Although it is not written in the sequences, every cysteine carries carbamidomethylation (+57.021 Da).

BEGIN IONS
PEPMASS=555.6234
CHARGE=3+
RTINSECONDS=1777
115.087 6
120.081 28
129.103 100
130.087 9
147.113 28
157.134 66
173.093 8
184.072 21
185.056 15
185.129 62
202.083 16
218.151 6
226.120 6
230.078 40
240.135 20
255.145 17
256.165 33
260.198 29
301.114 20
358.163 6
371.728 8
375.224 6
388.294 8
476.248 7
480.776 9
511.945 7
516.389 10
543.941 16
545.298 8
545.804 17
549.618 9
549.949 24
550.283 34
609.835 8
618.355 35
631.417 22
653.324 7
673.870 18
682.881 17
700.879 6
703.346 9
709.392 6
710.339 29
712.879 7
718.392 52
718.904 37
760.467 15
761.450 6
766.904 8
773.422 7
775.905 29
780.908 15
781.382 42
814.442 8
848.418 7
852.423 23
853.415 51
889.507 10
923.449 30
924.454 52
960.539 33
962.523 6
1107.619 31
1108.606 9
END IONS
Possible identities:
  NDAEKFAEEDKKLK 0.99
Formula: C72H117N19O26
Mass error: +4.0 ppm
Cleavages seen: 13 of 13
Protein match: Endoplasmic reticulum chaperone BiP (HSPA5, P11021)
Protein positions: 543-556
Peak identities:
ion	m/z
y1	147.113
y2	260.198
y3	388.294
y4	516.389
y5	631.417
y6	760.467
y7	889.507
y8	960.539
y8^2	480.776
y9	1107.619
y10^2	618.355
y11^2	682.881
y12^2	718.392
y13^2	775.905
b2	230.078
b3	301.114
b12^2	703.346
y1-H2O	129.103
y1-NH3	130.087
y6-H2O^2	371.728
y9-H2O^2	545.298
y10-NH3^2	609.835
y11-H2O^2	673.870
y12-H2O^2	709.392
y13-H2O^2	766.904
a2	202.083
precursor-H2O^3	549.618
precursor-NH3^3	549.949
imm. F	120.081
precursor-NH3^3 isotope	550.283

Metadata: Taxonomy: Homo sapiens. These are HCD spectra.